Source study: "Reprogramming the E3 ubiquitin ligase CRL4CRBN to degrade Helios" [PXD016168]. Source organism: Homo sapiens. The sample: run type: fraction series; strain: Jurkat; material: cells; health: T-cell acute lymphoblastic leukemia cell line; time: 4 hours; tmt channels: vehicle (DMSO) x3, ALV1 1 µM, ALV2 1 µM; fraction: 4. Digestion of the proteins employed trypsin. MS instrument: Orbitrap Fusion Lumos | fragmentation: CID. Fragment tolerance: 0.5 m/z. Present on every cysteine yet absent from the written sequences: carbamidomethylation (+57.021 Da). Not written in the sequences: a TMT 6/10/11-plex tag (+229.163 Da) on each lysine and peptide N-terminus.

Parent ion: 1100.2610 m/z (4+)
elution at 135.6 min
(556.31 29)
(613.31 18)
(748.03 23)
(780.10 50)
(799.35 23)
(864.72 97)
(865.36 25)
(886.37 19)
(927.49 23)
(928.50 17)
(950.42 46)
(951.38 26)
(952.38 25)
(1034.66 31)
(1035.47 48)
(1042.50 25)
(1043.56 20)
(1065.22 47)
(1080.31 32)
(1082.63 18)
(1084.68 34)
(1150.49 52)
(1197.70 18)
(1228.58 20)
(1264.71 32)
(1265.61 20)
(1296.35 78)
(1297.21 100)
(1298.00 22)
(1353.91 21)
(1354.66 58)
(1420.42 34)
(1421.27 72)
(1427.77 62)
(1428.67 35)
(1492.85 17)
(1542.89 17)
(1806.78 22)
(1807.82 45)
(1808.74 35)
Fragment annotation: 864.72: y24³⁺, 1296.35: y24²⁺, 1427.77: y26²⁺, 1150.49: b29³⁺, 1065.22: y10, 950.42: y9, 1420.42: b24²⁺, 1034.66: y19²⁺, 556.31: b3, 951.38: y9 isotope, 1042.50: b7, 927.49: b6, 799.35: b5, 1806.78: b14, 1353.91: y25²⁺ or b23-H2O²⁺, 1043.56: b7 isotope, 613.31: b4, 1197.70: y22²⁺, 1542.89: y28²⁺, 928.50: b6 isotope
Best hit: NVLGWQDANSTEFDPTTSHPVVVDMPEHN(+0.98)PGQM(+15.99)GGTMR
Conf.: 25%
Alternatives: NVLGWQDAN(+0.98)STEFDPTTSHPVVVDMPEHNPGQM(+15.99)GGTMR - 5%; none of these - 70%
Localization is not certain.
Precursor neutral mass: 4397.015 Da